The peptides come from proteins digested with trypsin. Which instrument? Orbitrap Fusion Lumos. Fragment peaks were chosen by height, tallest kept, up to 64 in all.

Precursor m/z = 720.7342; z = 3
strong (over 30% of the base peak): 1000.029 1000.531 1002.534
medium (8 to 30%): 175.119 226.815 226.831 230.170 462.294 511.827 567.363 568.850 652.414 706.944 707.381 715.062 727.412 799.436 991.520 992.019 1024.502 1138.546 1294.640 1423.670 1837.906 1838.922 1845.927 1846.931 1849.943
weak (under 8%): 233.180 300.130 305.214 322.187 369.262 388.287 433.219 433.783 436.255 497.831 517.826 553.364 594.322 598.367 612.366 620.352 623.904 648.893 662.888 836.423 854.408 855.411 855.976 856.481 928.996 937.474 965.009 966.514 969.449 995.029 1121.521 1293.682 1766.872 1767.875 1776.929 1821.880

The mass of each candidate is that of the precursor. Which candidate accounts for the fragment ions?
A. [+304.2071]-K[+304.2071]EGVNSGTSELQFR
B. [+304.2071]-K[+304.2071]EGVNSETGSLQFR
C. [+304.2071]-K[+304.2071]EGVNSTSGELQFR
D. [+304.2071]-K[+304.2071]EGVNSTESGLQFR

The answer is D.

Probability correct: 0.99
Fragment assignments:
* 175.12 = y1
* 305.21 = whole tag
* 322.19 = y2
* 369.26 = b1²⁺
* 433.22 = y3-NH3
* 433.78 = b2²⁺
* 462.29 = b3²⁺
* 511.83 = b4²⁺
* 568.85 = b5²⁺
* 612.37 = b6²⁺
* 620.35 = y5
* 662.89 = b7²⁺
* 707.38 = y6
* 715.06 = precursor-NH3³⁺
* 727.41 = b8²⁺
* 799.44 = b10²⁺
* 836.42 = y7
* 855.98 = b11²⁺
* 856.48 = b11²⁺ 13C
* 937.47 = y8
* 1024.50 = y9
* 1121.52 = y10-NH3
* 1138.55 = y10
* 1294.64 = y12
* 1423.67 = y13